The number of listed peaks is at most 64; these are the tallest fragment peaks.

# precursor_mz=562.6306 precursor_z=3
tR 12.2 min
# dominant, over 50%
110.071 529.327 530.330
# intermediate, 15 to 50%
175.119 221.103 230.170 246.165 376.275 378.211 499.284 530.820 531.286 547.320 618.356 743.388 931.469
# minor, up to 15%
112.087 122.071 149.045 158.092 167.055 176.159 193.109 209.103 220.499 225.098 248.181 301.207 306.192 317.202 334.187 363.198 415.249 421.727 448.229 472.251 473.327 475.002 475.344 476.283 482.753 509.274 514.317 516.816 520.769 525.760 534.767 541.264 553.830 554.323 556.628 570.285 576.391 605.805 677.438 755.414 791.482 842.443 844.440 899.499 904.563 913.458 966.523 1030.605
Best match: [+229.1629]-ANVGGDTSHAAITSR, 99%
Elemental formula: C66[13C]4H117N22[15N]O25; Theoretical neutral mass: 1684.8696 Da; Precursor mass error: +0.2 ppm; Share of listed intensity explained: 39%; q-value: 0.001; Protein match: Phosphoenolpyruvate synthase (DQK91_06945, A0A6P1ZK04); Protein positions: 529-543; Precursor neutral mass: 1684.870 Da; Specificity: one end was not made by the enzyme; Order not fixed by the main ion series: G4-D6, T13-S14
Peak identities: immonium H 110.07, immonium R-17 112.09, y1-17 158.09, y1 175.12, tag ion 230.17, b1 301.21, y3 363.20, y7(2+) 378.21, b2 415.25, y8(2+) 421.73, y9(2+) 472.25, y4 476.28, b3 514.32, b9-18(2+) 525.76, b9(2+) 534.77, y5 547.32, p-18(3+) 556.63, b10(2+) 570.29, b11(2+) 605.81, y6 618.36, b6 743.39, y7 755.41, y8 842.44, b7 844.44, b8-18 913.46, b8 931.47

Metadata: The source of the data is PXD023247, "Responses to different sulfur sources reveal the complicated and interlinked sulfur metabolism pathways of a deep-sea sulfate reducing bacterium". The analysed material came from Oceanidesulfovibrio marinus. Conditions of this sample: run type: fraction series; strain: CS1; material: cells. The digestion used trypsin. Fragmentation: HCD; instrument: Q Exactive Plus.